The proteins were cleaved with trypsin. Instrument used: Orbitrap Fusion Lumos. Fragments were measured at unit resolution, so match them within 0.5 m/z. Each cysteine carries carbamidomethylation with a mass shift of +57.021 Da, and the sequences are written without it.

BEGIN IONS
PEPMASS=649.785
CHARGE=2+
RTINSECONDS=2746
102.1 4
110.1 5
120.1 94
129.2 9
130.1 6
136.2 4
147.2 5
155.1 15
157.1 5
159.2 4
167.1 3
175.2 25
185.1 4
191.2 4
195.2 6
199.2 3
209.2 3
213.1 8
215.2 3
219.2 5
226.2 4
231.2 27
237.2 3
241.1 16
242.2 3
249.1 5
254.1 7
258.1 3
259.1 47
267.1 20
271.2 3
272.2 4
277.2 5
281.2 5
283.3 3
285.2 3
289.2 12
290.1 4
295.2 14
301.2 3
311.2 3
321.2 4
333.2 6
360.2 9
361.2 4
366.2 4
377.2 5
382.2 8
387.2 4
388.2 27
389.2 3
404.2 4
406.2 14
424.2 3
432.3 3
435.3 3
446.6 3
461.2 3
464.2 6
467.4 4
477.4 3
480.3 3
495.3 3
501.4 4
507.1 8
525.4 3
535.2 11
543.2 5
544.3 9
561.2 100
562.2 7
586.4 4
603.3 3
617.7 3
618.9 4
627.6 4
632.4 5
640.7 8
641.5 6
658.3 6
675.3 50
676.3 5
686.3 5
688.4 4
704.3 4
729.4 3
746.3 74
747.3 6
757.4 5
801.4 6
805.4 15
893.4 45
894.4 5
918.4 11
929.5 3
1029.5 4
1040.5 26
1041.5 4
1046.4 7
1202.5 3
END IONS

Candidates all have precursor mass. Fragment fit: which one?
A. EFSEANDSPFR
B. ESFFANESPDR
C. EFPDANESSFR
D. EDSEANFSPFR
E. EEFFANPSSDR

Select E (EEFFANPSSDR).

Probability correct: 99%
Labelled peaks:
102.1: a1
120.1: imm. F
157.1: y1-H2O
175.2: y1
231.2: a2
241.1: b2-H2O
259.1: b2
290.1: y2
360.2: y3-NH3
377.2: y3
388.2: b3-H2O
389.2: b3-H2O M+1
406.2: b3
464.2: y4
535.2: b4-H2O
543.2: y5-H2O
544.3: y5-NH3
561.2: y5
562.2: y5 M+1
658.3: y6-NH3
675.3: y6
676.3: y6 M+1
746.3: y7
747.3: y7 M+1
893.4: y8
1040.5: y9
1041.5: y9 M+1